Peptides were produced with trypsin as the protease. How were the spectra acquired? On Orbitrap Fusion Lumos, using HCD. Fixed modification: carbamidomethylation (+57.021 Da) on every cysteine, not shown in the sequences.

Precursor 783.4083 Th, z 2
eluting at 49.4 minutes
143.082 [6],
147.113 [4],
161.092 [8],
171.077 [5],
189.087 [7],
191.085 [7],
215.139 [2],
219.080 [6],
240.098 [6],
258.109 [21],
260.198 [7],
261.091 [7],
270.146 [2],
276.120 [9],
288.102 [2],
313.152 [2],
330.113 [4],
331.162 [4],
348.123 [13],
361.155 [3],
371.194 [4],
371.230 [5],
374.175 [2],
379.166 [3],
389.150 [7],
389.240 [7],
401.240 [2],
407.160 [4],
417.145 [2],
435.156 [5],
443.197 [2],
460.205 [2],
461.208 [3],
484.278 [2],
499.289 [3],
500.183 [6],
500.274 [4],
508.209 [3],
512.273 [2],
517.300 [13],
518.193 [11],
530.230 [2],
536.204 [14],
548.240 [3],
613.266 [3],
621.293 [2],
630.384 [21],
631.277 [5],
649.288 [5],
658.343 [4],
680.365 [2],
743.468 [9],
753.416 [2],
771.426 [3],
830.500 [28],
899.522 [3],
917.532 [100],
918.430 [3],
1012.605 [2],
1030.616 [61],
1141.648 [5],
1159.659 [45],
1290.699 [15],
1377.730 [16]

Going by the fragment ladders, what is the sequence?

For precursor m/z 783.4083 and charge 2+: neutral mass 1564.802 Da.

The y-ion series, read from the C-terminus, with a start of 19.018 (water plus a proton):
y1 147.113: +128.095 = K
y2 260.198: +113.085 = L/I
y3 389.240: +129.042 = E
y4 517.300: +128.060 = Q
y5 630.384: +113.084 = L/I
y6 743.468: +113.084 = L/I
y7 830.500: +87.032 = S
y8 917.532: +87.032 = S
y9 1030.616: +113.084 = L/I
y10 1159.659: +129.043 = E
y11 1290.699: +131.040 = M
y12 1377.730: +87.031 = S
What is left from the last y ion to MH+: 188.08 = a gap, perhaps G + M, or S + T

b ions, from the N-terminus, starting at a proton (1.007):
b2 189.087: +188.080 = a gap, perhaps G + M, or S + T
b3 276.120: +87.033 = S
b4 407.160: +131.040 = M
b5 536.204: +129.044 = E
b6 649.288: +113.084 = L/I

Together the steps give [188.080]SMELSSLLQELK, with each open stretch written as its mass. I and L are not distinguished.

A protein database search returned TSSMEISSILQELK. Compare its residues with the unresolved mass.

188.080 = TS (calculated 188.080)
The whole peptide comes to 1564.802 Da, against 1564.802 measured.

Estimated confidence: 99%
Annotation: {"y1": 147.11, "a2": 161.09, "b2-H2O": 171.08, "b2": 189.09, "internal SM-CO": 191.09, "internal SM": 219.08, "b3-H2O": 258.11, "y2": 260.20, "internal ME": 261.09, "b3": 276.12, "internal SME-H2O": 330.11, "internal SME": 348.12, "internal LQE": 371.19, "y3-H2O": 371.23, "internal MEI": 374.18, "a4": 379.17, "b4-H2O": 389.15, "y3": 389.24, "internal ISSI": 401.24, "b4": 407.16, "internal SSME": 435.16, "internal SMEI": 461.21, "internal ILQE": 484.28, "y4-H2O": 499.29, "y4-NH3": 500.27, "a5": 508.21, "y4": 517.30, "b5-H2O": 518.19, "b5": 536.20, "a6": 621.29, "y5": 630.38, "b6-H2O": 631.28, "b6": 649.29, "y12-H2O++": 680.37, "y6": 743.47, "y7": 830.50, "y8-H2O": 899.52, "y8": 917.53, "b9-H2O": 918.43, "y9-H2O": 1012.61, "y9": 1030.62, "y10-H2O": 1141.65, "y10": 1159.66, "y11": 1290.70, "y12": 1377.73}